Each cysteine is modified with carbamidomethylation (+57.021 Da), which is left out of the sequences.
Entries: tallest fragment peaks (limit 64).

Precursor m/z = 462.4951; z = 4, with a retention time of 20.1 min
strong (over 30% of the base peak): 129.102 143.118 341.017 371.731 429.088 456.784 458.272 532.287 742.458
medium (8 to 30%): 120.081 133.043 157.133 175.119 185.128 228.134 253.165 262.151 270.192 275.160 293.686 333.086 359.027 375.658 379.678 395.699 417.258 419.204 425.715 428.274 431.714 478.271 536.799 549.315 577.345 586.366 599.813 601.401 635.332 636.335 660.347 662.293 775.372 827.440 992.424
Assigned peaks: y4 = 458.272 | y9²⁺ = 456.784 | b4 = 532.287 | y7 = 742.458 | y7²⁺ = 371.731 | y5 = 586.366 | imm(F) = 120.081 | y10²⁺ = 536.799 | b6 = 775.372 | b2-NH3 = 253.165 | y5²⁺ = 293.686 | imm(C(cam)) = 133.043 | y1 = 175.119 | internal RFD = 419.204 | b3 = 417.258 | b2 = 270.192 | y8²⁺ = 428.274 | b5 = 660.347 | internal GIG = 228.134 | b6-NH3²⁺ = 379.678 | y2 = 262.151 | internal DCG = 333.086 | b8 = 992.424
Hits:
* IRFDQDCGIGVKPVSR (confident)
Modified residues: only the fixed ones; Molecular formula: C79H131N25O24S; Calculated monoisotopic mass: 1845.9520 Da; Precursor error: -0.4 ppm; Bond coverage: 12 of 15; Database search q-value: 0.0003

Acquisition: Sample details: material: biological traces on historical clothing; extract: SDS-PAGE single band, trypsin digest. Protein cleavage by trypsin. Mass spectrometer used: Orbitrap Astral.